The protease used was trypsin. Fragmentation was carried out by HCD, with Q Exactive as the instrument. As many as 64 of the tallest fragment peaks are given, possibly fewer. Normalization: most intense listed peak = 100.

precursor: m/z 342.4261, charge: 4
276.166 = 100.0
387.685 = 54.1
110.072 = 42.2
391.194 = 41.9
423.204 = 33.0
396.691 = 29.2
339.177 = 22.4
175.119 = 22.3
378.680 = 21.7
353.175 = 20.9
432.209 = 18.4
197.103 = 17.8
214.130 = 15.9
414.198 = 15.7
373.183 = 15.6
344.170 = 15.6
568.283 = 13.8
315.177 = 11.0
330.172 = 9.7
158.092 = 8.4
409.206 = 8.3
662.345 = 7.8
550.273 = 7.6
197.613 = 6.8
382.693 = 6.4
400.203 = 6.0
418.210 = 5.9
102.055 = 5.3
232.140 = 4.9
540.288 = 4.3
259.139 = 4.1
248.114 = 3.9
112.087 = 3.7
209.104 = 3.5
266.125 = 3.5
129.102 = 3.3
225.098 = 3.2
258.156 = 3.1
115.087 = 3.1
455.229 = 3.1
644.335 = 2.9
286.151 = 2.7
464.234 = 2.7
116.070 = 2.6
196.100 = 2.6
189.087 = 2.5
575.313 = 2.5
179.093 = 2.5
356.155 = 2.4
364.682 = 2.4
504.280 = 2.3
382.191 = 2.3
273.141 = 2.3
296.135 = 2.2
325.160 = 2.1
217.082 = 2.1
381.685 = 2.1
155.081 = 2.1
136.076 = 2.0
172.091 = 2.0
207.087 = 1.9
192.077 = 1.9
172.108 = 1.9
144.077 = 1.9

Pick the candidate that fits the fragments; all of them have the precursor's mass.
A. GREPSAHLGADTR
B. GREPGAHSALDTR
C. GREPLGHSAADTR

B.

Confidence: confident
Peak identities: 175.119 is y1 | 276.166 is y2 | 391.194 is y3 | 196.100 is y3(2+) | 504.280 is y4 | 575.313 is y5 | 662.345 is y6 | 400.203 is y7(2+) | 464.234 is y9(2+) | 214.130 is b2 | 172.091 is b3(2+) | 568.283 is b6 | 353.175 is b7(2+) | 396.691 is b8(2+) | 432.209 is b9(2+) | 158.092 is y1-NH3 | 258.156 is y2-H2O | 259.139 is y2-NH3 | 373.183 is y3-H2O | 644.335 is y6-H2O | 455.229 is y9-H2O(2+) | 197.103 is b2-NH3 | 325.160 is b3-H2O | 550.273 is b6-H2O | 344.170 is b7-H2O(2+) | 387.685 is b8-H2O(2+) | 315.177 is a3 | 540.288 is a6 | 155.081 is int. PG | 189.087 is int. DT-CO | 207.087 is int. HS-H2O | 209.104 is int. AH | 217.082 is int. DT | 225.098 is int. HS | 266.125 is int. GAH | 286.151 is int. RE | 296.135 is int. AHS | 102.055 is E immonium | 110.072 is H immonium | 112.087 is R-NH3 immonium